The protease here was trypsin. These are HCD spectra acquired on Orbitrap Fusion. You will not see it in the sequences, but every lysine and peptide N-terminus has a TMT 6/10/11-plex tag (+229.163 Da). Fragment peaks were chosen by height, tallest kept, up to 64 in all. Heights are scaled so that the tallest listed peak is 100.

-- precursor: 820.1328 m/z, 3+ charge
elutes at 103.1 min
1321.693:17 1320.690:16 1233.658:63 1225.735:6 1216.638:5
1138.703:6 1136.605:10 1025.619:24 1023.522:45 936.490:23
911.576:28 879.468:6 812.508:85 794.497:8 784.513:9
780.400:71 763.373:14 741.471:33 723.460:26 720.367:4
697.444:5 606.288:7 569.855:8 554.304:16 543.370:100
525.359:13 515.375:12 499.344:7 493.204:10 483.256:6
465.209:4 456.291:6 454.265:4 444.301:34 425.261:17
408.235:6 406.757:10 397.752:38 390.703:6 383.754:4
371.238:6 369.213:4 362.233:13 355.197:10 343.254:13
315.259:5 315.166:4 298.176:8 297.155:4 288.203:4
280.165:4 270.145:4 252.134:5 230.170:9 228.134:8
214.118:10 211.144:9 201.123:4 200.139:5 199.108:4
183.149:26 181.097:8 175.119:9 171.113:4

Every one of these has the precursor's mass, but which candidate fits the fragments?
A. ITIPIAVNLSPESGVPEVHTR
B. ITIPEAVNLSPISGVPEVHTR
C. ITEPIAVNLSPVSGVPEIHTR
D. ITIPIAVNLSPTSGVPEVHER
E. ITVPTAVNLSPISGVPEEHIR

Answer: E

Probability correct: 0.99
Peak labels:
  175.119 y1
  288.203 y2
  425.261 y3
  554.304 y4
  780.400 y6
  390.703 y6 2+
  879.468 y7
  936.490 y8
  1023.522 y9
  1136.605 y10
  1233.658 y11
  1320.690 y12
  343.254 b1
  444.301 b2
  543.370 b3
  741.471 b5
  812.508 b6
  911.576 b7
  1025.619 b8
  1138.703 b9
  1225.735 b10
  408.235 y3-NH3
  763.373 y6-NH3
  1216.638 y11-NH3
  525.359 b3-H2O
  723.460 b5-H2O
  794.497 b6-H2O
  315.259 a1
  515.375 a3
  784.513 a6
  171.113 int AV
  181.097 int PT-H2O
  183.149 int PI-CO
  199.108 int PT
  200.139 int NL-CO
  201.123 int TV
  211.144 int PI
  214.118 int VN
  228.134 int NL
  252.134 int PTA-H2O
  270.145 int PTA
  280.165 int TVP-H2O
  297.155 int NLS-H2O
  298.176 int TVP
  315.166 int NLS
  355.197 int PISG
  369.213 int VPTA
  454.265 int PISGV
  483.256 int PTAVN
  493.204 int PEEH
  606.288 int PEEHI
  230.170 cleaved tag
  1321.693 y12 iso1